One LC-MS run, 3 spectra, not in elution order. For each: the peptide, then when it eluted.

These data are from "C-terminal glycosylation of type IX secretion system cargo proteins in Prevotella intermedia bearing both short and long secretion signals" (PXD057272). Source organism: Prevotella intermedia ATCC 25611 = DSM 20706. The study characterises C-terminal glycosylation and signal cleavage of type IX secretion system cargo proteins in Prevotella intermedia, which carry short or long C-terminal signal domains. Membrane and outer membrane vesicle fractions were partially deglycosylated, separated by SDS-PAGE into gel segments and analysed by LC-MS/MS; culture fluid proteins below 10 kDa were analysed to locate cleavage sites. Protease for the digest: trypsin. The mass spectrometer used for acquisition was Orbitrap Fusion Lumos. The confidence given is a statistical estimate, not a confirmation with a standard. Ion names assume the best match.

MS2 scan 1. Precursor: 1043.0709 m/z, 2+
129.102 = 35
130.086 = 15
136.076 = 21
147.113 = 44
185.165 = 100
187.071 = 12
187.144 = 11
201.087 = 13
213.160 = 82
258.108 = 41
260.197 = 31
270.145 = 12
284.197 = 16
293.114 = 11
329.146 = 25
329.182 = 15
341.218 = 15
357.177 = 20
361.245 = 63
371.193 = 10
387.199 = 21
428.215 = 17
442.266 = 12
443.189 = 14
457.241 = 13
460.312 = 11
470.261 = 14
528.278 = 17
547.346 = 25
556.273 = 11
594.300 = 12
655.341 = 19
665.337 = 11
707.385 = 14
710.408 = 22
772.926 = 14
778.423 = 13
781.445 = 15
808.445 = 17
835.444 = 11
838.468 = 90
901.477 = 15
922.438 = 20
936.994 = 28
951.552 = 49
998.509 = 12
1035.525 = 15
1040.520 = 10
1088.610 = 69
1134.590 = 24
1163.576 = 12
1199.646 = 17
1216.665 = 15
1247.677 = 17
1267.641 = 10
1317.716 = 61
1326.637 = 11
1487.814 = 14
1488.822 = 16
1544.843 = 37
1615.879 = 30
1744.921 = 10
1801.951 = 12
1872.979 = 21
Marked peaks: y(1) (147.113), y(2) (260.197), y(3) (361.245), y(4) (460.312), y(5) (547.346), y(6) (710.408), y(7) (781.445), y(8) (838.468), y(9) (951.552), y(10) (1088.610), y(11) (1216.665), y(12) (1317.716), y(14) (1487.814), y(15) (1544.843), y(15)++ (772.926), y(16) (1615.879), y(16)++ (808.445), y(17) (1744.921), y(18) (1801.951), y(18)++ (901.477), y(19) (1872.979), y(19)++ (936.994), b(2) (213.160), b(3) (284.197), b(4) (341.218), b(5) (470.261), b(8) (655.341), b(12) (1134.590), b(13) (1247.677), y(1)-H2O (129.102), y(1)-NH3 (130.086), y(11)-NH3 (1199.646), y(13)-NH3++ (707.385), a(2) (185.165), a(5) (442.266), internal GE (187.071), internal EA (201.087), internal AGE (258.108), internal AGEA (329.146), internal GGIT (329.182), internal IAGE (371.193), imm Y (136.076), y(14) 13C (1488.822)
Interpretation: VIAGEAGGITQHIGAYSVTLK [secure]
Eluted at 39.2 min

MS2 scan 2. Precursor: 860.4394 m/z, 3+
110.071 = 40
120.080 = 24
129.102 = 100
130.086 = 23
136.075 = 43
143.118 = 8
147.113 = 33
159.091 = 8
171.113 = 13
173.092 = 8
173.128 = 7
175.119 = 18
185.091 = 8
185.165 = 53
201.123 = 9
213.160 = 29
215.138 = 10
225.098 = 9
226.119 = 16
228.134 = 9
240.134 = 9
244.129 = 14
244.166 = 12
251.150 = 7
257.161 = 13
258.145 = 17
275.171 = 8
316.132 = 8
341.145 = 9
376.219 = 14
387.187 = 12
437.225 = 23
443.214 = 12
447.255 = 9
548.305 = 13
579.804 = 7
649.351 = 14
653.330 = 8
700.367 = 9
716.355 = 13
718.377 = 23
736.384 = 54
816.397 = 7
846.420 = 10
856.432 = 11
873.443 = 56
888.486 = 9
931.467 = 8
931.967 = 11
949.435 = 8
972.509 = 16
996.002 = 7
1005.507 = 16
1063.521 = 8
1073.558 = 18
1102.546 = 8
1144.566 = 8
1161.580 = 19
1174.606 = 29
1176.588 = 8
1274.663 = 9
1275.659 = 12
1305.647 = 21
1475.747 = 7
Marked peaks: y(1) (147.113), y(2) (275.171), y(3) (376.219), y(4) (447.255), y(5) (548.305), y(6) (649.351), y(7) (736.384), y(8) (873.443), y(8)++ (437.225), y(9) (972.509), y(10) (1073.558), y(11) (1174.606), y(12) (1305.647), y(12)++ (653.330), y(14) (1475.747), y(16)++ (846.420), y(18)++ (931.467), b(2) (213.160), b(4) (443.214), b(6) (718.377), b(8) (888.486), b(11) (1161.580), b(12) (1274.663), b(21)++ (1102.546), y(1)-H2O (129.102), y(1)-NH3 (130.086), y(2)-H2O (257.161), y(2)-NH3 (258.145), y(19)-H2O++ (996.002), b(6)-H2O (700.367), a(2) (185.165), internal GI-CO (143.118), internal GI (171.113), internal TA (173.092), internal TV-CO (173.128), internal TV (201.123), internal IT (215.138), internal HS (225.098), internal DK (244.129), internal GITD (387.187), imm H (110.071), imm F (120.080), y(18)++ 13C (931.967), b(12) 13C (1275.659)
Interpretation: VLN[Deamidated]DKFGITDGLMTTVHSTTATQK [probable]
Eluted at 41.0 min

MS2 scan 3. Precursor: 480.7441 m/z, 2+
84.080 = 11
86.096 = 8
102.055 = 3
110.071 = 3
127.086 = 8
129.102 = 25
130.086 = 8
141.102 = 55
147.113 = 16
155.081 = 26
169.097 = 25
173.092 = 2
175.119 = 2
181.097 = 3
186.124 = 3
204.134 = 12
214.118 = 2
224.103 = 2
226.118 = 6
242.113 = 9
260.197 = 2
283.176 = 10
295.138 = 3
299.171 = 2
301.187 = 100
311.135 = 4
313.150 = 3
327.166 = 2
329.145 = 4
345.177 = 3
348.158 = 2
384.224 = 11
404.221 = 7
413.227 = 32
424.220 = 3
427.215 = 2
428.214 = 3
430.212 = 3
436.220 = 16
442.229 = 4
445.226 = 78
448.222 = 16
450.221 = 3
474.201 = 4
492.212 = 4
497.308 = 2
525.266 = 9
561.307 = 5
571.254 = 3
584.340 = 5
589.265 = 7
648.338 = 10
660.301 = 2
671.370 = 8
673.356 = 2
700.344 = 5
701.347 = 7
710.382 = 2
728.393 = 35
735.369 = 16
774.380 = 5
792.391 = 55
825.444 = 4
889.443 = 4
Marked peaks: y(1) (147.113), y(2) (204.134), y(3) (301.187), y(4) (448.222), y(5) (561.307), y(6) (648.338), y(7) (735.369), y(8) (792.391), y(9) (889.443), y(9)++ (445.226), b(2) (169.097), b(3) (226.118), b(4) (313.150), b(7) (660.301), y(1)-H2O (129.102), y(1)-NH3 (130.086), y(2)-H2O (186.124), y(3)-H2O (283.176), y(4)-CH4SO (384.224), y(4)-H2O (430.212), y(5)-CH4SO (497.308), y(6)-CH4SO (584.340), y(7)-CH4SO (671.370), y(8)-CH4SO (728.393), y(8)-H2O (774.380), y(9)-CH4SO (825.444), y(9)-CH4SO++ (413.227), y(9)-H2O++ (436.220), b(4)-H2O (295.138), a(2) (141.102), internal PG-CO (127.086), internal PG (155.081), internal PGS-H2O (224.103), internal PGS (242.113), internal PGSS (329.145), internal GSSI (345.177), internal SIM[Oxidation] (348.158), internal PGSSI (442.229), internal PGSSIM[Oxidation] (589.265), imm K-NH3 (84.080), imm L/I (86.096)
Interpretation: APGSSIM[Oxidation]PGK [secure]
Eluted at 20.7 min